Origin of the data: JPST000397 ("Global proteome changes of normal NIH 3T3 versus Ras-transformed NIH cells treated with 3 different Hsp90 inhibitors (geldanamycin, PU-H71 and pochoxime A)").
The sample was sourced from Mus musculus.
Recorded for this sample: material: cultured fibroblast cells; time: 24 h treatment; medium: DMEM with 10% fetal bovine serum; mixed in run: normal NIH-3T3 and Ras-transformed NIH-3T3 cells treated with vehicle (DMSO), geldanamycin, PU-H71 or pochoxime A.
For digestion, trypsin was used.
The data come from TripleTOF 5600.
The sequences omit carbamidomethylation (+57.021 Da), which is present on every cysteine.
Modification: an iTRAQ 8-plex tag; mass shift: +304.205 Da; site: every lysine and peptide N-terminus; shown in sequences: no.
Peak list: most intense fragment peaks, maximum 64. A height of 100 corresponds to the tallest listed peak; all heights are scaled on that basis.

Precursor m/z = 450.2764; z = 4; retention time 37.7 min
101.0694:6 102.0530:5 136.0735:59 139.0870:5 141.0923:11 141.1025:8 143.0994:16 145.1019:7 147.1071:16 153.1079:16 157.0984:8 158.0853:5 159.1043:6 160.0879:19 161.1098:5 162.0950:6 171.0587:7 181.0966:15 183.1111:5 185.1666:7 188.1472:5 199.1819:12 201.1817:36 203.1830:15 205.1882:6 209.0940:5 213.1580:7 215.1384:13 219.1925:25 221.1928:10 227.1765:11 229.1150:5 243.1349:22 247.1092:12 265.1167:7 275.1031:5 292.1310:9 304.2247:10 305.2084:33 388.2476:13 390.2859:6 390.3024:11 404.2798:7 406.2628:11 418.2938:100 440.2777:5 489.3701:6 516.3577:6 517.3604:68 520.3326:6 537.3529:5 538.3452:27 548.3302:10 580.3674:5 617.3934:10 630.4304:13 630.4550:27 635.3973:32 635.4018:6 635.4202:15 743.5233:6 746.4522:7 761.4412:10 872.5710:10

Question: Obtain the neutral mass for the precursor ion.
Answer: By the relation M = (m/z − 1.00728) × 4, M is 1797.076 Da.

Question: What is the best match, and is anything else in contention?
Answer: IVILEYQPSK [99%]

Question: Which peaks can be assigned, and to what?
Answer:
538.3452: y2
635.4018: y3
418.2938: b1
517.3604: b2
743.5233: b4
872.5710: b5
520.3326: y2-H2O
617.3934: y3-H2O
390.3024: a1
489.3701: a2
101.0694: immonium Q
102.0530: immonium E
136.0735: immonium Y
305.2084: whole tag

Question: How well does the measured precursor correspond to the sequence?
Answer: Calculated m/z: 450.2788; error: -5.4 ppm.

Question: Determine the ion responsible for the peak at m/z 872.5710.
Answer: Ion b5 is the peak at m/z 872.5710: the first 5 residues (IVILE), charge 1+.